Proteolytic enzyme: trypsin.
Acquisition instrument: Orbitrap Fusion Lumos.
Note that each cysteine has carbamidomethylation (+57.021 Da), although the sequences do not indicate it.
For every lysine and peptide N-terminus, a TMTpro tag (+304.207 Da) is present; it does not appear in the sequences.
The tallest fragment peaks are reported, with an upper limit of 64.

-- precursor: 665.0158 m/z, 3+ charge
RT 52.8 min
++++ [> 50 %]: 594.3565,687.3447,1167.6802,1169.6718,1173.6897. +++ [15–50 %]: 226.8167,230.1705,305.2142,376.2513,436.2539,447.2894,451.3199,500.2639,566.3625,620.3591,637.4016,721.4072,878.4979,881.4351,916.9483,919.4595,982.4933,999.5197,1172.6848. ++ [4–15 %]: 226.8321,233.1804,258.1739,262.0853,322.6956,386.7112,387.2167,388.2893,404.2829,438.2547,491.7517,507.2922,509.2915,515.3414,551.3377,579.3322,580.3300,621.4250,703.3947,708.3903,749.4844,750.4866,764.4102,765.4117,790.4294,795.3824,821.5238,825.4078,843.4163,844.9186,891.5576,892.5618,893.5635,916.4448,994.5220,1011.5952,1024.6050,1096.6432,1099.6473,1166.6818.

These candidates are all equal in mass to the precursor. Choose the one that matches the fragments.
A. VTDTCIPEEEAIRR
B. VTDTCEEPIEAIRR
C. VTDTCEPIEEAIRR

Chosen: A (VTDTCIPEEEAIRR). A count of matched b and y ions gives 13 for A, 9 for B and 10 for C.

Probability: 99%
Matched peaks: 258.1739 = y4²⁺, 305.2142 = tag ion, 322.6956 = y5²⁺, 387.2167 = y6²⁺, 404.2829 = b1, 491.7517 = y8-NH3²⁺, 500.2639 = y8²⁺, 515.3414 = y4, 620.3591 = b3, 687.3447 = y11²⁺, 703.3947 = b4-H2O, 721.4072 = b4, 795.3824 = y13²⁺, 881.4351 = b5, 982.4933 = y8-NH3, 994.5220 = b6, 999.5197 = y8